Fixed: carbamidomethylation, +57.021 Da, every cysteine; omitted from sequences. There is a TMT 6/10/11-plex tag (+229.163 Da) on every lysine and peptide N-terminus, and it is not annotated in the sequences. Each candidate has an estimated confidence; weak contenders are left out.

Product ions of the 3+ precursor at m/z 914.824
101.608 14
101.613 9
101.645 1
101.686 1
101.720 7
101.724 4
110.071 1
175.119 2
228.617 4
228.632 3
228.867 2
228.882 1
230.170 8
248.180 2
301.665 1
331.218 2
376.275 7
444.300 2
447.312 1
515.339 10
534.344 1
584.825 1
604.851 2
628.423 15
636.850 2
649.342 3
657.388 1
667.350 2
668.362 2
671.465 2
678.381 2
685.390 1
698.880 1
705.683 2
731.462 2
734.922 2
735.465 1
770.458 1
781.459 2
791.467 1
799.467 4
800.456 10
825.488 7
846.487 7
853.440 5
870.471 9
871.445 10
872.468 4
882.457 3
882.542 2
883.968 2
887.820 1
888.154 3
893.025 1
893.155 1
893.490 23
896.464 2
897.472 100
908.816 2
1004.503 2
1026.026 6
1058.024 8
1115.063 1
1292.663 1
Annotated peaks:
893.490 prec-CH4SO³⁺
628.423 b4
515.339 b3
1058.024 y16²⁺
230.170 whole tag
376.275 y1
1026.026 y16-CH4SO²⁺
444.300 b2
331.218 b1
636.850 y8²⁺
671.465 y4-CH4SO
908.816 prec-H2O³⁺
604.851 y8-CH4SO²⁺
1004.503 b16²⁺
735.465 y4
110.071 imm. H
Possible sequences:
* TLAIPPEEGFGEHREDM[Oxidation]IVK, fairly high
Formula: C116[13C]8H198N28[15N]2O37S; Monoisotopic mass: 2741.4464 Da; Matched intensity: 27%; Bonds covered: 7 of 19; Species: Oceanidesulfovibrio marinus; Observed mass: 2741.450 Da; Stretches of unproven order: P5-E12, H13-D16, M17-V19

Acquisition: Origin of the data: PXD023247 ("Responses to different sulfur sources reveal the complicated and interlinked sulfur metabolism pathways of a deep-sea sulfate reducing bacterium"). Organism: Oceanidesulfovibrio marinus. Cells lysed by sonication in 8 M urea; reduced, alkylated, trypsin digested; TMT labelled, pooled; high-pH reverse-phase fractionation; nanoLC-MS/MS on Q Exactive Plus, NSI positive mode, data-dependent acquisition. The sample: run type: fraction series; strain: CS1; material: cells. enzyme=trypsin. The fragmentation method was HCD, and the measurements were made on Q Exactive Plus.